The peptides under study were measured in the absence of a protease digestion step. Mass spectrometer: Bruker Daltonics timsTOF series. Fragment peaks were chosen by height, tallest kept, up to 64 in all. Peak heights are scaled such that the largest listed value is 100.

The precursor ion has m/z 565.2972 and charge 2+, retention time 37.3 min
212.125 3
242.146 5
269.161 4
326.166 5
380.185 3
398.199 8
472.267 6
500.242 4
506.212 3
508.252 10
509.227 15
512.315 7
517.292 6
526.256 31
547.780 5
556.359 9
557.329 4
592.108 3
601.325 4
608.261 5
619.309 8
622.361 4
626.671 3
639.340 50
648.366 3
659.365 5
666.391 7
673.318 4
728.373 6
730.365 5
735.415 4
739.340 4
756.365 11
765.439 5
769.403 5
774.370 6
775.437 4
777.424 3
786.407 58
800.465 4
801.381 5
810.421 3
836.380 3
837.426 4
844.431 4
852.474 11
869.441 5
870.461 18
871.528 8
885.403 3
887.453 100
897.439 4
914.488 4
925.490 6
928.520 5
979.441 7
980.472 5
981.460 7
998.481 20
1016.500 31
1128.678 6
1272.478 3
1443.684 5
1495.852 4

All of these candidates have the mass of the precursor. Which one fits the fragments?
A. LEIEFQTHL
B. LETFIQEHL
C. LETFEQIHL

The answer is B, LETFIQEHL. Looking at matched b and y ions, we get 5 for A, 8 for B and 6 for C.

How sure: almost certain, 99%
What each peak is: 242.146 (int IQ) | 269.161 (y2) | 326.166 (b3-18) | 380.185 (y3-18) | 398.199 (y3) | 500.242 (y8-17(2+)) | 508.252 (y4-18) | 509.227 (y4-17) | 526.256 (y4) | 639.340 (y5) | 786.407 (y6) | 869.441 (y7-18) | 887.453 (y7) | 980.472 (b8-18) | 981.460 (b8-17) | 998.481 (b8) | 1016.500 (y8)
Likely also present: RELLPGSVM[+15.9949]L [z=2] - 512.315 (b4) | 619.309 (y6) | 666.391 (b6) | 852.474 (b8)